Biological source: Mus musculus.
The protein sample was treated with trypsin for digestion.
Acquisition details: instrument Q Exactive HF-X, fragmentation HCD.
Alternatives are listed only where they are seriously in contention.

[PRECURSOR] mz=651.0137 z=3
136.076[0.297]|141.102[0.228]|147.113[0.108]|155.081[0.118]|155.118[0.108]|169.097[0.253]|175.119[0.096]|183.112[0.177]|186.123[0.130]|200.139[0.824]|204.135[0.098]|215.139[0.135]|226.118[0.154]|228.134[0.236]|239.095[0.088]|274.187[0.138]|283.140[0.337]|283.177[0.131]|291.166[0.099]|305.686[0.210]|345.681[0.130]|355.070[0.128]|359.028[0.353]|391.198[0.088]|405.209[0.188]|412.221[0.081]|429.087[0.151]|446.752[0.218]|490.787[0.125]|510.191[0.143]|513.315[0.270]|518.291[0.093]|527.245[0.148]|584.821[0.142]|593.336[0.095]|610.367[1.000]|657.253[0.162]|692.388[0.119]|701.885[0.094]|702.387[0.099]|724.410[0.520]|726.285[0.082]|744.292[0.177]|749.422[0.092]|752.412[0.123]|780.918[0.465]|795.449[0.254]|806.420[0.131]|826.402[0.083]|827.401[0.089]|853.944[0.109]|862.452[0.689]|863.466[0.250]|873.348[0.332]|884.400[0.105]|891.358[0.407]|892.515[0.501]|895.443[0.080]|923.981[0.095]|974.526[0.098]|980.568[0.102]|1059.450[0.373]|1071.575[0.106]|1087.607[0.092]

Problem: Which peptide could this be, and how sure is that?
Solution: NLYGTSIDSVRQVINSGK [confident]

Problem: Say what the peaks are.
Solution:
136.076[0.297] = immonium Y|141.102[0.228] = ?|147.113[0.108] = y(1)|155.081[0.118] = ?|155.118[0.108] = ?|169.097[0.253] = ?|175.119[0.096] = ?|183.112[0.177] = ?|186.123[0.130] = y(2)-H2O|200.139[0.824] = a(2)|204.135[0.098] = y(2)|215.139[0.135] = ?|226.118[0.154] = ?|228.134[0.236] = b(2)|239.095[0.088] = ?|274.187[0.138] = ?|283.140[0.337] = ?|283.177[0.131] = ?|291.166[0.099] = y(3)|305.686[0.210] = ?|345.681[0.130] = ?|355.070[0.128] = ?|359.028[0.353] = ?|391.198[0.088] = b(3)|405.209[0.188] = y(4)|412.221[0.081] = ?|429.087[0.151] = ?|446.752[0.218] = ?|490.787[0.125] = ?|510.191[0.143] = ?|513.315[0.270] = ?|518.291[0.093] = y(5)|527.245[0.148] = ?|584.821[0.142] = ?|593.336[0.095] = ?|610.367[1.000] = ?|657.253[0.162] = ?|692.388[0.119] = ?|701.885[0.094] = y(13)++|702.387[0.099] = y(13)++ 13C|724.410[0.520] = ?|726.285[0.082] = ?|744.292[0.177] = ?|749.422[0.092] = ?|752.412[0.123] = y(14)++|780.918[0.465] = y(15)++|795.449[0.254] = ?|806.420[0.131] = ?|826.402[0.083] = ?|827.401[0.089] = ?|853.944[0.109] = y(16)-NH3++|862.452[0.689] = y(16)++|863.466[0.250] = ?|873.348[0.332] = ?|884.400[0.105] = ?|891.358[0.407] = ?|892.515[0.501] = ?|895.443[0.080] = ?|923.981[0.095] = ?|974.526[0.098] = ?|980.568[0.102] = ?|1059.450[0.373] = ?|1071.575[0.106] = ?|1087.607[0.092] = ?
Further peaks fit a co-eluting peptide: DQEHFSFPAPANPPLQR, charge 3, m/z 650.99; its peaks: y(1) 175.119, b(4) 510.191, y(4) 513.315, y(5) 610.367, y(6) 724.410, b(6) 744.292, y(7) 795.449, b(7) 891.358, b(9) 1059.450